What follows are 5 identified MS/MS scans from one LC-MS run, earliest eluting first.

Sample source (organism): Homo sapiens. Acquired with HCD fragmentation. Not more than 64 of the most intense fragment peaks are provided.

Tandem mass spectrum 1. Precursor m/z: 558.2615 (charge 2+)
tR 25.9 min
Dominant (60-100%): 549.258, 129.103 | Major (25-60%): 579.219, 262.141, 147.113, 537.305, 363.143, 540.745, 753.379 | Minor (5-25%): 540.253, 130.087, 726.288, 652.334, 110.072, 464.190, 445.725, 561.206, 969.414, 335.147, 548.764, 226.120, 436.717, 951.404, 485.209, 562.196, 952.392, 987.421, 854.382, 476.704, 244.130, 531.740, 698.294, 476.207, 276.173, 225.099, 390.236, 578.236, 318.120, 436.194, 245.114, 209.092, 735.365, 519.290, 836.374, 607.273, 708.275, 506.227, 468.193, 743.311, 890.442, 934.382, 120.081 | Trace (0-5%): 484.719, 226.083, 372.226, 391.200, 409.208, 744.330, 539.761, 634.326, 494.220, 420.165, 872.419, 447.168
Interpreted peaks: 110.072 = imm. H, 120.081 = imm. F, 129.103 = y1-H2O, 130.087 = y1-NH3, 147.113 = y1, 226.083 = b2, 244.130 = y2-H2O, 245.114 = y2-NH3, 262.141 = y2, 276.173 = internal FK, 335.147 = a3, 363.143 = b3, 372.226 = y3-H2O, 390.236 = y3, 391.200 = internal DFK, 436.194 = a4, 436.717 = y7-H2O(2+), 445.725 = y7(2+), 447.168 = b4-NH3, 464.190 = b4, 476.207 = b8-H2O(2+), 476.704 = b8-H2O(2+) iso1, 485.209 = b8(2+), 506.227 = internal DFKD, 519.290 = y4-H2O, 537.305 = y4, 549.258 = prec-H2O(2+), 561.206 = b5-H2O, 562.196 = b5-NH3, 579.219 = b5, 634.326 = y5-H2O, 652.334 = y5, 698.294 = a6, 708.275 = b6-H2O, 726.288 = b6, 735.365 = y6-H2O, 753.379 = y6, 836.374 = b7-H2O, 854.382 = b7, 890.442 = y7, 951.404 = b8-H2O, 952.392 = b8-NH3, 969.414 = b8
Candidates: {"[-17.0265]-QNHTDFKDK": "99%"}
Elemental formula: C48H70N14O17

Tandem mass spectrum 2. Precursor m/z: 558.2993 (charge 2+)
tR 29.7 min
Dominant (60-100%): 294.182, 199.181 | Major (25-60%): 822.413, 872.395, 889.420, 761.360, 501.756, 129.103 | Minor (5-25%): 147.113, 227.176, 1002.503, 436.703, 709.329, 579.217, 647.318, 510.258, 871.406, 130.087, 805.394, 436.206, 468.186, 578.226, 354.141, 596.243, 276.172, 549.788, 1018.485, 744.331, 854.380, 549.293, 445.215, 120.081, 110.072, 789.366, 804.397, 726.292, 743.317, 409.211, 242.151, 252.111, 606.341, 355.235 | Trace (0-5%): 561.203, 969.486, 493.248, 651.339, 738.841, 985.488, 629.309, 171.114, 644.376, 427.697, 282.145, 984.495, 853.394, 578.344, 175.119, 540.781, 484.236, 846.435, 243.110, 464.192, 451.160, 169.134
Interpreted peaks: 110.072 = imm. H, 120.081 = imm. F, 129.103 = y1-H2O, 130.087 = y1-NH3, 147.113 = y1, 199.181 = a2, 227.176 = b2, 242.151 = internal LQ, 243.110 = internal QN, 252.111 = internal NH, 276.172 = y2-H2O, 294.182 = y2, 354.141 = internal HTD, 355.235 = b3, 409.211 = y3, 436.206 = y7-H2O(2+), 436.703 = y7-NH3(2+), 445.215 = y7(2+), 468.186 = internal NHTD, 501.756 = y8(2+), 510.258 = y4, 549.293 = prec-H2O(2+), 549.788 = prec-NH3(2+), 578.344 = a5, 606.341 = b5, 629.309 = y5-H2O, 647.318 = y5, 744.331 = y6-NH3, 761.360 = y6, 804.397 = b7-H2O, 805.394 = b7-NH3, 822.413 = b7, 871.406 = y7-H2O, 872.395 = y7-NH3, 889.420 = y7, 969.486 = b8, 984.495 = y8-H2O, 1002.503 = y8
Candidates: {"ILQNHTDFK": "99%"}
Elemental formula: C50H78N14O15

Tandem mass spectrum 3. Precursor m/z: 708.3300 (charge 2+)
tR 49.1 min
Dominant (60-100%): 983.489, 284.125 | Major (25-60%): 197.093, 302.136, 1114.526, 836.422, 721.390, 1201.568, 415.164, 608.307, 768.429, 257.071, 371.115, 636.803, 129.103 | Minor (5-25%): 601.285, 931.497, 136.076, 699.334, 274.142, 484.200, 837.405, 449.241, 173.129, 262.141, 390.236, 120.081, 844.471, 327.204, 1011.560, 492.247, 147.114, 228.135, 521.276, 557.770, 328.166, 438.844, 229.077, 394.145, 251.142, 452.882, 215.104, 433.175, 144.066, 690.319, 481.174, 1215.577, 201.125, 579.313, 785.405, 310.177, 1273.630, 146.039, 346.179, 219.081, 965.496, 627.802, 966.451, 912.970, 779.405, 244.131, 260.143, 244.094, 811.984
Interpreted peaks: 120.081 = imm. F, 129.103 = y1-H2O, 144.066 = b1, 147.114 = y1, 173.129 = internal LS-CO, 197.093 = b2-H2O, 201.125 = internal LS, 215.104 = b2, 219.081 = internal SM, 244.131 = y2-H2O, 260.143 = internal MK, 262.141 = y2, 274.142 = a3, 284.125 = b3-H2O, 302.136 = b3, 390.236 = y3, 394.145 = internal MFD, 415.164 = b4-H2O, 433.175 = b4, 481.174 = internal SMFD, 492.247 = y8(2+), 521.276 = y4, 557.770 = y9(2+), 601.285 = y10(2+), 608.307 = y5, 627.802 = y11-H2O(2+), 636.803 = y11(2+), 699.334 = prec-H2O(2+), 721.390 = y6, 836.422 = y7, 966.451 = y8-NH3, 983.489 = y8, 1114.526 = y9, 1201.568 = y10
Candidates: {"[+42.0106]-TASMFDLSMKDK": "90%"}
Elemental formula: C60H98N14O21S2

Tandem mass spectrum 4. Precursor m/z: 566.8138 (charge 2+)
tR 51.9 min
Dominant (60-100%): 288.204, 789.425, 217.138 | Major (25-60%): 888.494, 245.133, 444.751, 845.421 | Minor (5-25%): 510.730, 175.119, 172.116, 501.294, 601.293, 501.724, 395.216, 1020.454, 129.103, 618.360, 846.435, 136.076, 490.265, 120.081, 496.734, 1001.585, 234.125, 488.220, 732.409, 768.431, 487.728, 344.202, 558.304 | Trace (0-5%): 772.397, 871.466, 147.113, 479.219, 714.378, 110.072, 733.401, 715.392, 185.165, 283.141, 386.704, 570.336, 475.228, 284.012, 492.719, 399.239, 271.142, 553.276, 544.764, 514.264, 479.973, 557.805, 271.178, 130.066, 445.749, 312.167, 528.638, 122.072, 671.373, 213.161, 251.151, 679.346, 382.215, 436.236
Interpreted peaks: 175.119 = y1, 185.165 = internal LV-CO, 213.161 = internal LV, 217.138 = a2, 245.133 = b2, 271.142 = internal VGN, 271.178 = y2-NH3, 288.204 = y2, 344.202 = b3, 386.704 = y7-NH3(2+), 395.216 = y7(2+), 399.239 = internal VGNK, 436.236 = y8-NH3(2+), 444.751 = y8(2+), 490.265 = y4, 501.294 = y9(2+), 557.805 = prec-H2O(2+), 558.304 = prec-NH3(2+), 618.360 = y5, 732.409 = y6, 772.397 = y7-NH3, 789.425 = y7, 845.421 = b8, 871.466 = y8-NH3, 888.494 = y8, 1001.585 = y9
Candidates: {"MLVGNKSDLR": "99%"}
Elemental formula: C47H85N15O15S

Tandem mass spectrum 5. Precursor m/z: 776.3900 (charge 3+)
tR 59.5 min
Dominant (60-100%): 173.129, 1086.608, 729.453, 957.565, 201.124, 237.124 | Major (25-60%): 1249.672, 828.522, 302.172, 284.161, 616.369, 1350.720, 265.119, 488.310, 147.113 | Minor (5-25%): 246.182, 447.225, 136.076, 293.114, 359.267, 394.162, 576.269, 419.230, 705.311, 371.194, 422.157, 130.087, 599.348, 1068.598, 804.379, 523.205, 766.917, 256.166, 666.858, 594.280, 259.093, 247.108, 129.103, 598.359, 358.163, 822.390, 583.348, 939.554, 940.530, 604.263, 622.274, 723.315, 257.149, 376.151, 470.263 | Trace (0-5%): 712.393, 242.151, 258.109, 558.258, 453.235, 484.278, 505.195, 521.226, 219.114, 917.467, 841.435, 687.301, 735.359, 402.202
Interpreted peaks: 129.103 = y1-H2O, 130.087 = y1-NH3, 136.076 = imm. Y, 147.113 = y1, 173.129 = internal SL-CO, 201.124 = internal SL, 237.124 = internal TY-CO, 242.151 = internal LQ, 246.182 = y2, 247.108 = internal TY-H2O, 258.109 = internal QE, 259.093 = internal EE, 265.119 = internal TY, 284.161 = internal SLT-H2O, 293.114 = internal YE, 302.172 = internal SLT, 358.163 = internal EEV, 359.267 = y3, 371.194 = internal LQE, 376.151 = internal TYE-H2O, 394.162 = internal TYE, 422.157 = internal YEE, 470.263 = internal EVLQ, 484.278 = internal LQEL, 488.310 = y4, 521.226 = internal YEEV, 523.205 = internal TYEE, 598.359 = y5-H2O, 599.348 = y5-NH3, 616.369 = y5, 666.858 = y11-H2O(2+), 729.453 = y6, 766.917 = y13-H2O(2+), 828.522 = y7, 939.554 = y8-H2O, 957.565 = y8, 1068.598 = y9-H2O, 1086.608 = y9, 1249.672 = y10, 1350.720 = y11
Candidates: {"[+42.0106]-DATAGYRSLTYEEVLQELVK": "90%"}
Elemental formula: C103H163N25O36